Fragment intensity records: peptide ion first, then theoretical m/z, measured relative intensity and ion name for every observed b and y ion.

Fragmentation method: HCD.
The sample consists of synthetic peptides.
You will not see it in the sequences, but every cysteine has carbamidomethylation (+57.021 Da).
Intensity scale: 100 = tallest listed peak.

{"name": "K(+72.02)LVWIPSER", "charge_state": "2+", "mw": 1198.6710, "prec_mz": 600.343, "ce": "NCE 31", "productMz": [999.562, 896.524, 886.478, 787.410, 712.439, 599.355, 513.287, 500.285, 488.246, 413.276, 391.194, 314.207, 304.162, 244.627, 175.119], "intensity": [17.5, 0.6, 92.2, 100.0, 0.5, 26.8, 12.3, 4.7, 68.0, 58.9, 13.2, 65.7, 9.8, 2.3, 41.2], "annotation": ["y8+", "b7+", "y7+", "y6+", "b5+", "b4+", "b8++", "y8++", "y4+", "b3+", "y3+", "b2+", "y2+", "y4++", "y1+"]}

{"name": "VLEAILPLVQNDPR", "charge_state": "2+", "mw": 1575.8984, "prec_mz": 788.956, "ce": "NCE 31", "productMz": [1364.753, 1235.711, 1164.674, 1051.589, 938.505, 849.544, 841.453, 728.369, 639.408, 629.300, 618.359, 526.324, 501.242, 469.756, 413.239, 342.202, 272.172, 213.160, 175.119], "intensity": [3.6, 6.3, 8.3, 26.3, 100.0, 0.4, 3.1, 3.2, 3.7, 6.1, 0.2, 21.2, 0.8, 1.1, 32.2, 22.5, 92.3, 29.1, 13.2], "annotation": ["y12+", "y11+", "y10+", "y9+", "y8+", "b8+", "y7+", "y6+", "b6+", "y5+", "y11++", "b5+", "y4+", "y8++", "b4+", "b3+", "y2+", "b2+", "y1+"]}

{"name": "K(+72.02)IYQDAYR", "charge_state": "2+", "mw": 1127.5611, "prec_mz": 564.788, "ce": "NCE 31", "productMz": [928.452, 815.368, 720.356, 652.305, 605.329, 524.246, 477.271, 409.219, 408.188, 360.682, 338.182, 314.207, 175.119], "intensity": [21.2, 100.0, 0.4, 19.7, 0.3, 14.9, 6.8, 21.0, 5.4, 2.4, 6.3, 17.0, 23.9], "annotation": ["y7+", "y6+", "b5+", "y5+", "b4+", "y4+", "b3+", "y3+", "y6++", "b5++", "y2+", "b2+", "y1+"]}

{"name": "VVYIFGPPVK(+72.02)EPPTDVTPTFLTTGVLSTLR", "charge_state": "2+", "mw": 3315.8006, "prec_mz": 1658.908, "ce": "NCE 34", "productMz": [1405.805, 1008.554, 947.552, 589.367, 475.292, 362.207, 288.203, 199.144, 175.119], "intensity": [66.9, 33.8, 25.6, 25.7, 22.4, 100.0, 22.8, 45.2, 70.8], "annotation": ["y13+", "y19++", "y9+", "y5+", "b4+", "b3+", "y2+", "b2+", "y1+"]}

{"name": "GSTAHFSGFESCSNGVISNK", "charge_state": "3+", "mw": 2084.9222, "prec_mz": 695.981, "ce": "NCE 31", "productMz": [1526.596, 1194.542, 1108.469, 1065.499, 1021.437, 978.467, 971.442, 920.918, 892.395, 818.437, 763.802, 745.326, 743.336, 735.291, 731.405, 671.309, 634.754, 617.362, 601.273, 597.775, 560.340, 533.253, 511.222, 489.737, 461.272, 454.204, 446.701, 409.722, 348.188, 317.146, 261.156, 246.108, 147.113, 145.061, 131.081], "intensity": [2.4, 2.9, 7.2, 28.1, 45.7, 17.1, 1.4, 1.6, 43.8, 47.9, 5.0, 28.2, 0.7, 3.8, 52.3, 10.4, 4.0, 32.7, 8.9, 1.2, 9.2, 2.8, 14.0, 2.6, 54.0, 32.1, 2.7, 3.0, 100.0, 6.8, 42.5, 14.4, 84.6, 4.5, 9.1], "annotation": ["b15+", "y11+", "b11+", "y10+", "b10+", "y9+", "y18++", "y17++", "b9+", "y8+", "b15++", "b8+", "y14++", "b14++", "y7+", "y12++", "b12++", "y6+", "b6+", "y11++", "y5+", "y10++", "b10++", "y9++", "y4+", "b5+", "b9++", "y8++", "y3+", "b4+", "y2+", "b3+", "y1+", "b2+", "y2++"]}

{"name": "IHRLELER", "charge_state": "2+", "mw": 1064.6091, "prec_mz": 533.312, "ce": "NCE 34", "productMz": [659.372, 546.288, 417.246, 408.240, 304.162, 251.150, 175.119], "intensity": [100.0, 58.6, 9.6, 4.0, 3.0, 30.0, 34.0], "annotation": ["y5+", "y4+", "y3+", "y6++", "y2+", "b2+", "y1+"]}

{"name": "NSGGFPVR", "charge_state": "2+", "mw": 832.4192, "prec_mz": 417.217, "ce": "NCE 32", "productMz": [719.383, 632.352, 575.330, 518.309, 463.194, 371.240, 360.195, 316.679, 316.125, 274.187, 259.658, 259.104, 202.082, 175.119], "intensity": [31.1, 100.0, 33.3, 17.3, 0.6, 89.9, 2.7, 1.2, 3.1, 5.0, 2.3, 4.0, 35.2, 36.2], "annotation": ["y7+", "y6+", "y5+", "y4+", "b5+", "y3+", "y7++", "y6++", "b4+", "y2+", "y4++", "b3+", "b2+", "y1+"]}

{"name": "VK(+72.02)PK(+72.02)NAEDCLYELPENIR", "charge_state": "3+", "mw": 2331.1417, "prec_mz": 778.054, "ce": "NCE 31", "productMz": [1735.796, 1146.615, 1117.044, 1033.531, 1026.510, 1016.986, 911.483, 870.468, 782.441, 741.425, 731.848, 711.404, 653.827, 628.341, 597.361, 531.289, 517.269, 513.759, 456.245, 402.246, 391.724, 356.205, 314.674, 300.192, 299.184, 288.203, 175.119], "intensity": [0.7, 9.5, 0.7, 37.9, 3.1, 1.2, 6.2, 37.2, 11.8, 28.6, 1.3, 9.2, 0.2, 100.0, 10.4, 2.0, 3.2, 7.5, 9.3, 5.9, 11.7, 4.5, 11.7, 18.4, 0.7, 9.8, 31.4], "annotation": ["y14+", "y9+", "y17++", "y8+", "b8+", "y16++", "b7+", "y7+", "b6+", "y6+", "b11++", "b5+", "y10++", "y5+", "b4+", "y4+", "y8++", "b8++", "b7++", "y3+", "b6++", "b5++", "y5++", "b2+", "b4++", "y2+", "y1+"]}